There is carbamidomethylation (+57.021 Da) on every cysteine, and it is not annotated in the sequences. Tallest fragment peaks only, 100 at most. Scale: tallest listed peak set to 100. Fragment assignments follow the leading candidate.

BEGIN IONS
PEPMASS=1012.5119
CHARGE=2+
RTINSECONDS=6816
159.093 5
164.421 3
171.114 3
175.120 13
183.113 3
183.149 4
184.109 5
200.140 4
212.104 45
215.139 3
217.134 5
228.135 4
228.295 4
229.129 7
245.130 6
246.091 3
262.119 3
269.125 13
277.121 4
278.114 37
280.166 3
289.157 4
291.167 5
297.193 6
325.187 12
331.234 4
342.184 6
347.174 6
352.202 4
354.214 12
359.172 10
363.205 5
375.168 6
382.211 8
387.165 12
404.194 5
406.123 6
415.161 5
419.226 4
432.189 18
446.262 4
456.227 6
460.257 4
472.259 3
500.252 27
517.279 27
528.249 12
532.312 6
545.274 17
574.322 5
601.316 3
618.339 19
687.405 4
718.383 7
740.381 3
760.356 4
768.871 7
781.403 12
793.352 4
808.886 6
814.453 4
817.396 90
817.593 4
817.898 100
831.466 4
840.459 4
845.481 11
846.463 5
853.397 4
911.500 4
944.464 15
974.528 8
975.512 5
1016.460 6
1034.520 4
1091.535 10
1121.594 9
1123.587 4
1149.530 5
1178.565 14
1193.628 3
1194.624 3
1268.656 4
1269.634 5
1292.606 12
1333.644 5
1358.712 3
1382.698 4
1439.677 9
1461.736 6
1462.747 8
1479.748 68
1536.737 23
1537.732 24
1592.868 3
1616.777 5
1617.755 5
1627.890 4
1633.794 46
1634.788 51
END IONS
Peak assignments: 331.23: y3; 446.26: y4; 574.32: y5; 687.41: y6; 845.48: y8; 974.53: y9; 1121.59: y10; 1268.66: y11; 1382.70: y12; 1479.75: y13; 740.38: y13++; 432.19: b4; 545.27: b5; 1461.74: y13-H2O; 415.16: b4-NH3; 528.25: b5-NH3; 404.19: a4; 517.28: a5; 1462.75: y13-H2O isotope
Putative IDs: {"YGPNIPNFFEGTLQDAIK": 0.99}
Calculated monoisotopic mass: 2023.0051 Da
Precursor mass error: +2.1 ppm
Intensity explained: 20%
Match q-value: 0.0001
Neutral mass: 2023.009 Da
Residues whose order the peaks leave open: Y1-N4, G11-T12, A16-K18

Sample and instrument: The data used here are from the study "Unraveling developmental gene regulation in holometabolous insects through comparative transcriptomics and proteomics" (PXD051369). The sample originates from Bombyx mori. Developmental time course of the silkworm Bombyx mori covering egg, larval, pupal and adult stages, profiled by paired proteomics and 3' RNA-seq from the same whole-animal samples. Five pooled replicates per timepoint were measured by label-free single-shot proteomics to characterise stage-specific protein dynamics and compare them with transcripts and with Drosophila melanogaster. Sample conditions: material: whole animal; time: pupa, day 3 post-pupation; stage: pupa. The digesting enzyme was trypsin. For these measurements the instrument was Orbitrap Exploris 480 and fragmentation was done by HCD.